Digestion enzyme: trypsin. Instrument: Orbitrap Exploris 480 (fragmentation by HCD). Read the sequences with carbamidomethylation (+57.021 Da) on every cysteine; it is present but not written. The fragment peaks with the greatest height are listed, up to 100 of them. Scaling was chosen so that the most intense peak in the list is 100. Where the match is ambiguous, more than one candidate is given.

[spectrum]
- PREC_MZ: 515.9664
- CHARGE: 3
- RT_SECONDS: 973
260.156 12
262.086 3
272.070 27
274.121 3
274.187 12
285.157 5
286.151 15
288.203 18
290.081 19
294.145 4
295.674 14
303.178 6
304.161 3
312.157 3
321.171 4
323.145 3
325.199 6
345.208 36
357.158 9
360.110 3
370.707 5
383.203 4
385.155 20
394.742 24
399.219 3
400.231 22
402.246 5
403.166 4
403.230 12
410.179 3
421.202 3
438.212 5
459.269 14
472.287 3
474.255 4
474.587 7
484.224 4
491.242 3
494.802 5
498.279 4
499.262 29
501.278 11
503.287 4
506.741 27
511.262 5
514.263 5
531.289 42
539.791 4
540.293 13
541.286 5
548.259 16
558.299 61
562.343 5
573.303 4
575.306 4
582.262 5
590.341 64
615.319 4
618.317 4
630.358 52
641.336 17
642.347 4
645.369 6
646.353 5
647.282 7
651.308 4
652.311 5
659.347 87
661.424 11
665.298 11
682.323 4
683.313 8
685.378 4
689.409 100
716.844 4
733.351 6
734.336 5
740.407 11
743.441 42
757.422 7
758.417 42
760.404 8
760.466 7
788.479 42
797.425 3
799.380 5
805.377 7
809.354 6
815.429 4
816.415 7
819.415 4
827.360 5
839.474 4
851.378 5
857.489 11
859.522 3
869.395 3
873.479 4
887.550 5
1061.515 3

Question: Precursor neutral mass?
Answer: It comes to 1544.877 Da, via (m/z − 1.00728) × 3.

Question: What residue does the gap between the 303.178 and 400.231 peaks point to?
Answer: Gap of 97.053 observed, consistent with residue mass 97.053 for proline (P).

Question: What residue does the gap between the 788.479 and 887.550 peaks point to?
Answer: Delta = 99.071; match: valine (V) (residue mass 99.068).

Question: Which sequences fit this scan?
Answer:
#1 RAPPPAVVVTGTPAGR - confident, 99%

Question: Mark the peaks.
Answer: [(260.156, "b(5) 2+"), (286.151, "y(3)-NH3"), (295.674, "b(6) 2+"), (303.178, "y(3)"), (321.171, "y(7)-H2O 2+"), (325.199, "b(3)"), (345.208, "b(7) 2+"), (370.707, "y(8)-H2O 2+"), (383.203, "y(4)-NH3"), (394.742, "b(8) 2+"), (400.231, "y(4)"), (494.802, "b(10) 2+"), (501.278, "y(5)"), (540.293, "y(6)-H2O"), (558.299, "y(6)"), (562.343, "a(6)"), (590.341, "b(6)"), (641.336, "y(7)-H2O"), (659.347, "y(7)"), (689.409, "b(7)"), (740.407, "y(8)-H2O"), (758.417, "y(8)"), (788.479, "b(8)"), (839.474, "y(9)-H2O"), (857.489, "y(9)"), (887.550, "b(9)")]
Probable co-eluting peptide: ECIVQEVR, charge 2, m/z 516.76; its peaks: y(2) 274.187, b(2) 290.081, b(3) 403.166, y(3) 403.230, y(4) 531.289, y(5) 630.358, y(6) 743.441